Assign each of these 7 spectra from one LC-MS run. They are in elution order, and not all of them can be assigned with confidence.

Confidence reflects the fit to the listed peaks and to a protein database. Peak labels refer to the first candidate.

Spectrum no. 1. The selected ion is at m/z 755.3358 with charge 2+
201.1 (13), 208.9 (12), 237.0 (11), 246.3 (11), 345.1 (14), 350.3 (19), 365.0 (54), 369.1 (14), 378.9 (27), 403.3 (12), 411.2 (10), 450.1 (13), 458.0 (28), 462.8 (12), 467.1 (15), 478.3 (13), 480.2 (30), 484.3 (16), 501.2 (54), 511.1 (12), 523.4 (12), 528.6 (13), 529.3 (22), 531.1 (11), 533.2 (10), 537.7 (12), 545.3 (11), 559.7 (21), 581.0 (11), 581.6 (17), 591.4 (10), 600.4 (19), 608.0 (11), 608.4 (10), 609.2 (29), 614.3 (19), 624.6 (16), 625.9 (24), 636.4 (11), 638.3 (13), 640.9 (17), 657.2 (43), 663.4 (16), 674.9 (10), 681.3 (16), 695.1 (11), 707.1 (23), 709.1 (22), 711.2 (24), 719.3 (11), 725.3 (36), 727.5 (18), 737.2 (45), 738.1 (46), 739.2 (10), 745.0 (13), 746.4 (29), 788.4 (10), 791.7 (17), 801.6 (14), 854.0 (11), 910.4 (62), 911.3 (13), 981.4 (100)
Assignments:
ion	m/z
a(2)	201.1
y(3)	365.0
y(4)	480.2
a(4)	501.2
b(4)-18	511.1
b(4)	529.3
b(5)	600.4
y(5)	608.0
b(6)	657.2
y(6)	709.1
precursor-18^2+	746.4
y(9)	910.4
y(9) iso1	911.3
y(10)	981.4
Proposed peptides:
#1 VEYHAGGSTQN(deam)SMK [95%]
Mass error: +0.3 ppm
Explained intensity: 37%
Protein: Adenosine kinase (Adk, P55264)
Precursor neutral mass: 1508.657 Da

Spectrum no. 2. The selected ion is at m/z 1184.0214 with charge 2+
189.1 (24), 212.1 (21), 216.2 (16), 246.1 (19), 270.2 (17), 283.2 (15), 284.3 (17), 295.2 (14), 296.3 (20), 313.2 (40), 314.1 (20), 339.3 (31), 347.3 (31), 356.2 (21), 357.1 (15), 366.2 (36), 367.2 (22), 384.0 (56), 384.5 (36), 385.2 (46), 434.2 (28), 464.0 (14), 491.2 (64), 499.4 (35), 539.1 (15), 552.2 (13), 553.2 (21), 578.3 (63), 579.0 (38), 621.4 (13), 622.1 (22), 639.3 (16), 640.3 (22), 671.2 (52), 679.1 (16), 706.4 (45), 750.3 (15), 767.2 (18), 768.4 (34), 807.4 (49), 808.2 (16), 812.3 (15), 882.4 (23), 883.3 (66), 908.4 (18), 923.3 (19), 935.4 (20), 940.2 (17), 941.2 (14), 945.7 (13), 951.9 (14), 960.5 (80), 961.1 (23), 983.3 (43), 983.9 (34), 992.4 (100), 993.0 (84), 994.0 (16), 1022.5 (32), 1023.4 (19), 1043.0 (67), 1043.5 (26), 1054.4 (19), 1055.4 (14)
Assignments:
ion	m/z
y(2)	246.1
b(3)	283.2
y(3)	347.3
a(4)	356.2
b(4)-18	366.2
y(4)	434.2
y(5)	491.2
b(6)	552.2
y(6)	578.3
b(7)-18	621.4
b(7)	639.3
y(7)	706.4
b(9)-17	750.3
b(9)	767.2
y(8)	807.4
b(10)	882.4
y(19)^2+	908.4
y(21)^2+	992.4
y(10)	1022.5
y(10) iso1	1023.4
y(22)^2+	1043.0
b(12)	1054.4
b(12) iso1	1055.4
Proposed peptides:
#1 APNTPASGAN(deam)GDGSM(ox)SQTQSGSTVK [95%]
Mass error: -0.4 ppm
Explained intensity: 39%
Protein: Protease 1 (P15636)
Precursor neutral mass: 2366.028 Da

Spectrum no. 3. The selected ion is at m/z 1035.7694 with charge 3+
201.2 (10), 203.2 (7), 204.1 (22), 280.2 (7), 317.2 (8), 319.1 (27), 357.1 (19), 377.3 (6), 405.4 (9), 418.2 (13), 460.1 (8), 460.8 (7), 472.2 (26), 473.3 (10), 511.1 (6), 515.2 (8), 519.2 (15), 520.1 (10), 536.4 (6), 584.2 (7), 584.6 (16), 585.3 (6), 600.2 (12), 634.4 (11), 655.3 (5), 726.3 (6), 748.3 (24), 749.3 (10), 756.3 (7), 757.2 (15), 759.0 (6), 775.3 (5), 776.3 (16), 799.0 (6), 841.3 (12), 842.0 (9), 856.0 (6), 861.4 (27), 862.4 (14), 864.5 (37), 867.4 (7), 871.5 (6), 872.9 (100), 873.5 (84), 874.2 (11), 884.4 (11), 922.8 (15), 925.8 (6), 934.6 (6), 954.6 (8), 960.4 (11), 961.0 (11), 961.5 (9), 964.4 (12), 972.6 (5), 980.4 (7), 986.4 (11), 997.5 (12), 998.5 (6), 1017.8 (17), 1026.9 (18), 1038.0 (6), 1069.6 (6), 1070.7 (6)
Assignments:
ion	m/z
y(3)	317.2
b(4)	515.2
y(7)	655.3
y(8)	726.3
b(6)	756.3
y(9)	841.3
b(7)	871.5
y(10)	954.6
b(8)	986.4
y(11)	1069.6
Proposed peptides:
#1 RTQELQDDDDDDDDDDEDIDAAPAVGLK selected as M+1 [90%]
Explained intensity: 9%
Protein: Piezo-type mechanosensitive ion channel component 1 (Piezo1, E2JF22)
Precursor neutral mass: 3104.286 Da (M+1 peak)

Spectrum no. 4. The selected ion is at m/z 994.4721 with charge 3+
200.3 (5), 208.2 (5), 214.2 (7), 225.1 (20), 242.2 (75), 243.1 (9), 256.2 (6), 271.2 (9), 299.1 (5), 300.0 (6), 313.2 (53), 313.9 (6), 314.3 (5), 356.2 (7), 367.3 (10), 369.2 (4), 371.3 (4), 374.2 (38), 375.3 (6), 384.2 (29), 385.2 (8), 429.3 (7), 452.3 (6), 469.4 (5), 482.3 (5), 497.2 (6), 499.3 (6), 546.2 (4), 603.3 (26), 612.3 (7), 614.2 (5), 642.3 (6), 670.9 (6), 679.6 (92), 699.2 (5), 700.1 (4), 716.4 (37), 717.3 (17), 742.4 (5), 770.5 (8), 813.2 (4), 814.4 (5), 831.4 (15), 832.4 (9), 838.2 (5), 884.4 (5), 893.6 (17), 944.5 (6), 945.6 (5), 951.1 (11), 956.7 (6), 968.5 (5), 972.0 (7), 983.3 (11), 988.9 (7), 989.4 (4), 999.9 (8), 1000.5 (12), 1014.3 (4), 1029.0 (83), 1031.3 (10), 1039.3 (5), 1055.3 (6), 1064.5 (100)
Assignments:
ion	m/z
b(2)-17	225.1
b(2)	242.2
b(3)	313.2
b(4)-17	367.3
y(4)	374.2
y(4) iso1	375.3
b(4)	384.2
b(4) iso1	385.2
b(5)	497.2
y(6)	546.2
y(7)	603.3
b(6)	612.3
y(15)^2+	679.6
y(8)	716.4
y(8) iso1	717.3
y(9)-17	814.4
y(9)	831.4
y(9) iso1	832.4
y(19)^2+	893.6
y(10)	944.5
y(30)-18^3+ or y(30)-17^3+	951.1
y(21)^2+	999.9
y(23)^2+	1064.5
Proposed peptides:
#1 LQAALDNEAGGRPAMEPGN(deam)GSLDLGGDAAGR [40%]
Precursor neutral mass: 2980.394 Da

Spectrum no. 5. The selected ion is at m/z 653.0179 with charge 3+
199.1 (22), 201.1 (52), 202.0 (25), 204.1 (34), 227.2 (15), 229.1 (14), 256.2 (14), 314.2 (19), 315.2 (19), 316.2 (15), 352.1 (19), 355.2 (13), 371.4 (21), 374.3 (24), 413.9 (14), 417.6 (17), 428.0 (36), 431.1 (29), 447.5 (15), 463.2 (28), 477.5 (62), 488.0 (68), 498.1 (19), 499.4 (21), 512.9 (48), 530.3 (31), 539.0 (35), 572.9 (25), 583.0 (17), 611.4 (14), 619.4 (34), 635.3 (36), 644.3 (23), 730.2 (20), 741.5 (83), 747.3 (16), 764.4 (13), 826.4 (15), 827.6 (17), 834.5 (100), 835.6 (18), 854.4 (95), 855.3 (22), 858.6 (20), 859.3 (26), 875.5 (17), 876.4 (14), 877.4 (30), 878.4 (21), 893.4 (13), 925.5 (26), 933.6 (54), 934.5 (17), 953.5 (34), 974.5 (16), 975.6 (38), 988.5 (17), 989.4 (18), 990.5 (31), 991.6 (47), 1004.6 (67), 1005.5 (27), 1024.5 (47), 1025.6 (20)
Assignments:
ion	m/z
y(2)	204.1
b(2)	256.2
b(6)^2+	371.4
y(4)	374.3
b(7)^2+	428.0
b(8)^2+	477.5
b(9)^2+	512.9
y(6)	619.4
b(6)	741.5
y(7)	747.3
y(8)	834.5
y(8) iso1	835.6
b(7)	854.4
b(7) iso1	855.3
b(16)^2+	877.4
a(8)	925.5
y(9)	933.6
y(9) iso1	934.5
b(8)	953.5
y(10)	1004.6
y(10) iso1	1005.5
b(9)	1024.5
b(9) iso1	1025.6
Proposed peptides:
#1 VRPLN(deam)C(cam)IVAVSQNMGIGK [90%]
Mass error: +1.7 ppm
Explained intensity: 49%
Protein: Dihydrofolate reductase (Dhfr, P00375)
Precursor neutral mass: 1956.032 Da

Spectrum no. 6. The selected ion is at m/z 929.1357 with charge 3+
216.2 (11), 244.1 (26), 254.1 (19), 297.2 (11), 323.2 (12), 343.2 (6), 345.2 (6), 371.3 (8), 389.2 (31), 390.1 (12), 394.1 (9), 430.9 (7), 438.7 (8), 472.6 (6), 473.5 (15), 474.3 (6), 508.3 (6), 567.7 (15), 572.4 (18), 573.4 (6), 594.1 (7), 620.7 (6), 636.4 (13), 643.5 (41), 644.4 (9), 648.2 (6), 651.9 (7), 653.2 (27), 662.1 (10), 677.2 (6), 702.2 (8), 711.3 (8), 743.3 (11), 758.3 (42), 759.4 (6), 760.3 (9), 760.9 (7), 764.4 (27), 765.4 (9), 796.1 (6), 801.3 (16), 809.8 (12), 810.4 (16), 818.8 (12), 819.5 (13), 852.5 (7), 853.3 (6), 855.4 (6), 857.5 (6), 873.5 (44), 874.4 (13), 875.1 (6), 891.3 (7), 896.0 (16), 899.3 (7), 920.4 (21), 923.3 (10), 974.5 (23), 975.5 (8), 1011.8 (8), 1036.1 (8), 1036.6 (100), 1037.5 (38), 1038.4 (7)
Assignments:
ion	m/z
a(4)	343.2
y(3)	345.2
b(4)	371.3
y(4)	473.5
y(4) iso1	474.3
b(5)	508.3
y(5)	572.4
y(5) iso1	573.4
b(6)	636.4
y(6)	643.5
y(6) iso1	644.4
b(12)^2+	662.1
y(7)	758.3
b(7)	764.4
b(7) iso1	765.4
b(15)^2+	818.8
y(8)-18	855.4
y(8)	873.5
y(8) iso1	874.4
precursor-18^3+	923.3
b(9)	974.5
b(9) iso1	975.5
y(18)^2+	1011.8
y(9)	1036.6
y(9) iso1	1037.5
Proposed peptides:
#1 VTGLHQQPLC(cam)TSVNTIYDN(deam)AVQGLR [95%]
Mass error: -0.4 ppm
Explained intensity: 53%
Protein: Leucine-rich repeat-containing protein 59 (Lrrc59, Q922Q8)
Precursor neutral mass: 2784.385 Da

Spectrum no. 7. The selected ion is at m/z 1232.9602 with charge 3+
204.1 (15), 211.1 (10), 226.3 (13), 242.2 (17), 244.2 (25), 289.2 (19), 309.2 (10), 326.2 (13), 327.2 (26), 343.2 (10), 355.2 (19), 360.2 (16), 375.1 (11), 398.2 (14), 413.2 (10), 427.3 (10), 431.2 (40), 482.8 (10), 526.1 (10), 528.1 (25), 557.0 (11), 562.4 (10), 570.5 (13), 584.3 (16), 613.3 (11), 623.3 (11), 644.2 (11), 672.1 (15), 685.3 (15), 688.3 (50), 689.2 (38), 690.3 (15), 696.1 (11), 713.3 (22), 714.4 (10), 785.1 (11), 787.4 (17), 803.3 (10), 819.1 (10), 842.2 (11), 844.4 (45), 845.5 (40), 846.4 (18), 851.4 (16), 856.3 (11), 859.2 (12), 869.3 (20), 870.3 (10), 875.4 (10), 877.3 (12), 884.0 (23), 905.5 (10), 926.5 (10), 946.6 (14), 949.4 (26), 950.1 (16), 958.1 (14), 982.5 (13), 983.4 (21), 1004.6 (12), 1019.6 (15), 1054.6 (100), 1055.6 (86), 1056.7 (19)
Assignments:
ion	m/z
y(3)	289.2
y(4)-17	343.2
y(4)	360.2
y(5)-18	413.2
y(5)	431.2
y(7)-18	613.3
a(6) or y(15)^2+	685.3
y(8)	688.3
b(6)	713.3
b(6) iso1	714.4
y(9)	787.4
y(10)	844.4
b(8)-18	851.4
b(8)	869.3
b(8) iso1	870.3
y(19)^2+	884.0
y(20)^2+	949.4
b(9)	982.5
y(12)	1054.6
Proposed peptides:
#1 GLDYYTGVIYEAVLLQMPTQAGEEPLGVGSIAAGGR selected as M+1 [90%]
Explained intensity: 39%
Protein: Histidine--tRNA ligase, cytoplasmic (Hars1, Q61035)
Precursor neutral mass: 3695.859 Da (M+1 peak)

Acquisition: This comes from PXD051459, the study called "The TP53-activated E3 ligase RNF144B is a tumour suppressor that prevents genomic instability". The sample derives from Mus musculus. The study asks which proteins the TP53 target E3 ubiquitin ligase RNF144B controls during suppression of transformation. Oncogene-expressing (E1A and HRas G12V) mouse embryonic fibroblasts carrying a control shRNA against Renilla luciferase or an shRNA against Rnf144b were compared by label-free steady-state proteomics in three biological replicates each. Sample details: material: oncogene-expressing (E1A, HRas G12V) mouse embryonic fibroblasts; genotype: Rnf144b knockdown (shRNA); medium: DMEM with 10% FBS. Enzyme used for proteolysis: trypsin. These are HCD spectra acquired on Orbitrap Eclipse. Fragment tolerance: 0.5 m/z.